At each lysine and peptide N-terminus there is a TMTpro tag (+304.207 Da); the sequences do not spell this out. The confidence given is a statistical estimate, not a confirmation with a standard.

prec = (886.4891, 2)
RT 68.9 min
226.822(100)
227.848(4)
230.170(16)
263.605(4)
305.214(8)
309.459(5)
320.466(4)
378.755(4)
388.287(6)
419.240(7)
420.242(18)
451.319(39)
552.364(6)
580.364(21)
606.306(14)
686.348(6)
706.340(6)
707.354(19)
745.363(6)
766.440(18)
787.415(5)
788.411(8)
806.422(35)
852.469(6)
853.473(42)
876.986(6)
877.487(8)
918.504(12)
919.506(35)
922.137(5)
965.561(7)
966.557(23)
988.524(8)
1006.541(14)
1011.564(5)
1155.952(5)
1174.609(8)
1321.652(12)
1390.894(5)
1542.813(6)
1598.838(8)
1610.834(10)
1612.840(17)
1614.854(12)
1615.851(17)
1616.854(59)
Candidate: DGETVISWEK, near certain, 99%
PTMs: only the fixed ones
Calculated monoisotopic mass: 1770.9649 Da
Error: -0.7 ppm
Intensity explained: 48%
Backbone bonds with an ion: 8 of 9
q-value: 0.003
Precursor neutral mass: 1770.964 Da
Order taken from the database: G2-E3
What each peak is:
* 853.473 = y4
* 451.319 = y1
* 919.506 = b6
* 806.422 = b5
* 966.557 = y5
* 580.364 = y2
* 707.354 = b4
* 420.242 = b1
* 766.440 = y3
* 606.306 = b3
* 1006.541 = b7
* 1321.652 = b9
* 788.411 = b5-H2O
* 305.214 = intact tag
* 1174.609 = b8-H2O
* 988.524 = b7-H2O
* 877.487 = precursor-H2O 2+

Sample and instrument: Digestion of the proteins employed trypsin. Acquisition was done on Orbitrap Fusion Lumos.